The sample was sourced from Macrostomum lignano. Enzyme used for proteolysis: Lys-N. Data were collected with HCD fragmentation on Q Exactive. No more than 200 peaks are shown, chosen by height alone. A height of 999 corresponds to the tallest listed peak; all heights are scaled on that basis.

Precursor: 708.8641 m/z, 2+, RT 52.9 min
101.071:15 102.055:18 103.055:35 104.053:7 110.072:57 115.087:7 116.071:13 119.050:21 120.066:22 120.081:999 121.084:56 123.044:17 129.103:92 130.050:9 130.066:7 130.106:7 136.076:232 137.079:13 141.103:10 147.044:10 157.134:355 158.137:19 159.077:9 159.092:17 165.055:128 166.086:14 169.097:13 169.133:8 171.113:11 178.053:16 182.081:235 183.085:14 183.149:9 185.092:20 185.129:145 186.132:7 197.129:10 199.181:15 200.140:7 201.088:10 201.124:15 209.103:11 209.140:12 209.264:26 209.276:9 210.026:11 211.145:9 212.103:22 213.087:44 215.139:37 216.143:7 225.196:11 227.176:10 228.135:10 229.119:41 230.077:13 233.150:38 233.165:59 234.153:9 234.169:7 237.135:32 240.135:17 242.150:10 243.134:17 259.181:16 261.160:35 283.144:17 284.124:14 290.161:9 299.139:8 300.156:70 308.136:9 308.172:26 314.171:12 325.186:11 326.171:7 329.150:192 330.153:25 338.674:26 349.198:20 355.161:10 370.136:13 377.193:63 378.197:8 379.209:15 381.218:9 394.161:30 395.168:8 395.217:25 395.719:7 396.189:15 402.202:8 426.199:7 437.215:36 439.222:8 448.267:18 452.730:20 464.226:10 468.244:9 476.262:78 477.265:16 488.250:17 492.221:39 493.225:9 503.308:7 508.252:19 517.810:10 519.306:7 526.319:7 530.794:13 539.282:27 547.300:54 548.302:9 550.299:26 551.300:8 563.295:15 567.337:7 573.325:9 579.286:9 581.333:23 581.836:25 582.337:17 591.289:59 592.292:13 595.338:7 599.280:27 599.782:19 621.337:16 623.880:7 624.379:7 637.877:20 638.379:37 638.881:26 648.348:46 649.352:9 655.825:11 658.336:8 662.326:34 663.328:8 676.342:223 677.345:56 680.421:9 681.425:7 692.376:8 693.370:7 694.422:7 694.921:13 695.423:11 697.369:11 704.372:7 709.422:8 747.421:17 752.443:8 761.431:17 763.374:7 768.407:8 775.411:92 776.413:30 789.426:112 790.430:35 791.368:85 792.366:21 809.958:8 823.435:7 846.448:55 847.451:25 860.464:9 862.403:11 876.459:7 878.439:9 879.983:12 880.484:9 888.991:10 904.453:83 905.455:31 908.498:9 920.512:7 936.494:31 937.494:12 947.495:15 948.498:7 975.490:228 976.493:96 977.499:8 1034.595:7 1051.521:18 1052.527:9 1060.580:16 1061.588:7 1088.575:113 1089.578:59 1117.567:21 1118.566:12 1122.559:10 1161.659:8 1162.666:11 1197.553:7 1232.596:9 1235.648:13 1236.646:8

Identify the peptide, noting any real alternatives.
AIDPAAHVAELFY
How sure: high
Not ruled out: nothing close

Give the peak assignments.
102.055 imm. E, 110.072 imm. H, 120.081 imm. F, 121.084 imm. F isotope, 136.076 imm. Y, 137.079 imm. Y isotope, 141.103 internal-PA-CO, 157.134 a2+, 158.137 a2+ isotope, 169.097 internal-PA, 171.113 internal-VA, 182.081 y1+, 183.085 y1+ isotope, 185.092 internal-DP-CO, 185.129 b2+, 186.132 b2+ isotope, 201.088 internal-AE, 201.124 internal-ID-CO, 209.103 internal-AH, 209.140 internal-HV-CO, 213.087 internal-DP, 215.139 internal-EL-CO, 216.143 internal-EL-CO isotope, 229.119 internal-ID, 233.165 internal-LF-CO, 234.169 internal-LF-CO isotope, 237.135 internal-HV, 240.135 internal-PAA, 243.134 internal-EL, 261.160 internal-LF, 284.124 internal-DPA, 300.156 b3+, 308.172 internal-AHV, 314.171 internal-AEL, 326.171 internal-IDP, 329.150 y2+, 330.153 y2+ isotope, 338.674 b7++, 355.161 internal-DPAA, 377.193 internal-PAAH, 378.197 internal-PAAH isotope, 379.209 internal-AAHV, 437.215 internal-HVAE, 468.244 b5+, 476.262 internal-PAAHV, 477.265 internal-PAAHV isotope, 488.250 b10++, 539.282 b6+, 547.300 internal-PAAHVA, 548.302 internal-PAAHVA isotope, 648.348 a7+, 649.352 a7+ isotope, 658.336 b7-H2O+, 676.342 b7+, 677.345 b7+ isotope, 747.421 a8+, 775.411 b8+, 776.413 b8+ isotope, 846.448 b9+, 847.451 b9+ isotope, 878.439 y7+, 947.495 a10+, 948.498 a10+ isotope, 975.490 b10+, 976.493 b10+ isotope, 977.499 b10+ 2nd isotope, 1060.580 a11+, 1061.588 a11+ isotope, 1088.575 b11+, 1089.578 b11+ isotope, 1117.567 y10+, 1118.566 y10+ isotope, 1232.596 y11+, 1235.648 b12+, 1236.646 b12+ isotope

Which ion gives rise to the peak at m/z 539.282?
At m/z 539.282 the ion is b6+, which denotes the first 6 residues (AIDPAA), charge 1+.

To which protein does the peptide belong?
Annexin (A0A1I8JGD2), residues 239 to 251; the same sequence is also encoded elsewhere (other genes: 1).

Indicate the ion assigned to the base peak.
The peak at m/z 120.081 is imm. F: the immonium ion of phenylalanine.

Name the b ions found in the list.
b2, b3, b5, b6, b7, b8, b9, b10, b11 and b12.